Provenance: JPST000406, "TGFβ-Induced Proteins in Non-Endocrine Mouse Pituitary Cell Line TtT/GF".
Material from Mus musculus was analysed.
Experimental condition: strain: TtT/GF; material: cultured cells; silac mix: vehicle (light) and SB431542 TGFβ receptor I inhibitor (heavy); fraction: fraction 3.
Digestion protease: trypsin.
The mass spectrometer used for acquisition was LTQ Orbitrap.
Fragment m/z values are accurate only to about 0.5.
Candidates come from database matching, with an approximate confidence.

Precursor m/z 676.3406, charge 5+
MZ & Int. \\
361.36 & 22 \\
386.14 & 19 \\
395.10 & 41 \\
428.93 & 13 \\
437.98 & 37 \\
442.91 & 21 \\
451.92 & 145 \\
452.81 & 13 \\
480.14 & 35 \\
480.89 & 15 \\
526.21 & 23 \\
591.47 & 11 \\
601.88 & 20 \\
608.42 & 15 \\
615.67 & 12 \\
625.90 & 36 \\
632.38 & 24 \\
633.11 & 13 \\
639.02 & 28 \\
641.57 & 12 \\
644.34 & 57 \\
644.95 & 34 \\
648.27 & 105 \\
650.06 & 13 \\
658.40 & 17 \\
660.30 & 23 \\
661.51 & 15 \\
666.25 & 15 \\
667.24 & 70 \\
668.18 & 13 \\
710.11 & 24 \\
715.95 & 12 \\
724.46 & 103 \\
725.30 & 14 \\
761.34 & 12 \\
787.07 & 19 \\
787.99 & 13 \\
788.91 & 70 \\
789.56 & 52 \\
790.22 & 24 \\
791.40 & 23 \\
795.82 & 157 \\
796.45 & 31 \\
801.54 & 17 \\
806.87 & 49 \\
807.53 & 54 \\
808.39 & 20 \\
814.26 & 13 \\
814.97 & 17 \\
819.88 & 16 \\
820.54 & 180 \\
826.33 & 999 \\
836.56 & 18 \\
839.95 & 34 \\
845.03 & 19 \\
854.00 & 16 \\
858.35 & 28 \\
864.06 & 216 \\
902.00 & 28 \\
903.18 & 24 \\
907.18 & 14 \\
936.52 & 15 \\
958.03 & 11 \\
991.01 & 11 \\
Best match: VVR(+6.02)PDSELGER(+6.02)PPEDNQSFQYDHEAFLGK(+6.02)
Match confidence: probable, 90%
Modifications: a heavy SILAC label on R3, a heavy SILAC label on R11 and a heavy SILAC label on K29; Precursor error: +6.1 ppm; Backbone bonds with an ion: 8 of 28; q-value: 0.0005; Protein match: Reticulocalbin-1 (Rcn1, Q05186); Protein positions: 32-60; Residues the ladder does not order: V1-R3, P4-S6, G9-R11, P12-N16, S18-D22, H23-K29
Peaks accounted for: 807.53: y7+; 724.46: y12++; 826.33: y21+++; 864.06: y22+++; 361.36: b3+; 660.30: b6+; 451.92: b8++; 625.90: b11++; 902.00: b16++; 820.54: y21-NH3+++ or y21-H2O+++; 808.39: y7+ M+1